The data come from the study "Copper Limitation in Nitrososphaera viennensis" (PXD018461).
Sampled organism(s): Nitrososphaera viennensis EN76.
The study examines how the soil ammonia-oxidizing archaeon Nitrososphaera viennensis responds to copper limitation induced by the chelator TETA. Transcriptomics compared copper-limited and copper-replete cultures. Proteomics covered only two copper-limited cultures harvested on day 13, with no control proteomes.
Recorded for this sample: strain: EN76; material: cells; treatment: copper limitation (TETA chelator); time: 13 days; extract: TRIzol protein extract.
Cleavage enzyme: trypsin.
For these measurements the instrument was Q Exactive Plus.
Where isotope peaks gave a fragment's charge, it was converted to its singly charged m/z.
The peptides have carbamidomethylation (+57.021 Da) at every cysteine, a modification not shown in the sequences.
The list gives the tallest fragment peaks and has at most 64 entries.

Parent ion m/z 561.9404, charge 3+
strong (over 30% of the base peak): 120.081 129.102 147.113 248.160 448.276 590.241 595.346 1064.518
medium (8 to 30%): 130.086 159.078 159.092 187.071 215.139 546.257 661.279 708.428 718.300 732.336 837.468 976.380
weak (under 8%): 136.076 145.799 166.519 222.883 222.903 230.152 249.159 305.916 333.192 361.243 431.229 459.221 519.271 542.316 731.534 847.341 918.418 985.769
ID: KDGSSDAGEELFSLTK
Confidence: confident, 99%
Mods: none; Molecular formula: C71H114N18O29; Theoretical neutral mass: 1682.7999 Da; Precursor mass error: -0.3 ppm; Share of listed intensity explained: 69%; Species: Nitrososphaera viennensis
Fragment matches:
- imm. F, 120.081
- y1-H2O, 129.102
- y1-NH3, 130.086
- y1, 147.113
- int. DA-CO, 159.078
- int. DA, 187.071
- int. LT, 215.139
- y2-H2O, 230.152
- y2, 248.160
- y3, 361.243
- y4, 448.276
- b6, 590.241
- y5, 595.346
- b7, 661.279
- y6, 708.428
- b8, 718.300
- y7, 837.468
- b9, 847.341
- b10, 976.380